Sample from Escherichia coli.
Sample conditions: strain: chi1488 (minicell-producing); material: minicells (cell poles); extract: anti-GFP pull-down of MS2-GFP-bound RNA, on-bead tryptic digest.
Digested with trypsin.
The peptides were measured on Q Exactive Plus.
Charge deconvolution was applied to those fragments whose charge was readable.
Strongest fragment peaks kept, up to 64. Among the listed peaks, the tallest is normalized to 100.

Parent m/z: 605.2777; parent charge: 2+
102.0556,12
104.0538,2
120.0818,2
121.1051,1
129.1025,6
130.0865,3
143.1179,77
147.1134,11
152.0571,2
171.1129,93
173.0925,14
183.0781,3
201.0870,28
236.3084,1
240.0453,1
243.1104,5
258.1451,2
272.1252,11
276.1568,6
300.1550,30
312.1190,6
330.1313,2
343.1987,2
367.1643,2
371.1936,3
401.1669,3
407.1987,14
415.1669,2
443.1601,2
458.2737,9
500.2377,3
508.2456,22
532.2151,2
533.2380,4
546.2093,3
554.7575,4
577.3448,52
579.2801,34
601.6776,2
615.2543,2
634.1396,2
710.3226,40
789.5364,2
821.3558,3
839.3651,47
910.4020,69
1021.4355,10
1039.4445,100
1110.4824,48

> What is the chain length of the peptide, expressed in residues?
The peptide has 11 residues.

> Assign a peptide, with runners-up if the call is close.
1) VAEAEMATMEK | 0.99

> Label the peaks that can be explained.
1039.4445 is y9 | 171.1129 is b2 | 143.1179 is a2 | 910.4020 is y8 | 1110.4824 is y10 | 839.3651 is y7 | 710.3226 is y6 | 579.2801 is y5 | 300.1550 is b3 | 201.0870 is int. AE | 508.2456 is y4 | 173.0925 is int. AT | 407.1987 is y3 | 102.0556 is imm E | 147.1134 is y1 | 272.1252 is int. AEA | 1021.4355 is y9-18 | 312.1190 is int. EAE-18 | 129.1025 is y1-18 | 276.1568 is y2 | 401.1669 is int. AEAE | 371.1936 is b4 | 183.0781 is int. AE-18 | 500.2377 is b5 | 130.0865 is y1-17 | 821.3558 is y7-18 | 330.1313 is int. EAE | 104.0538 is imm M | 258.1451 is y2-18 | 343.1987 is a4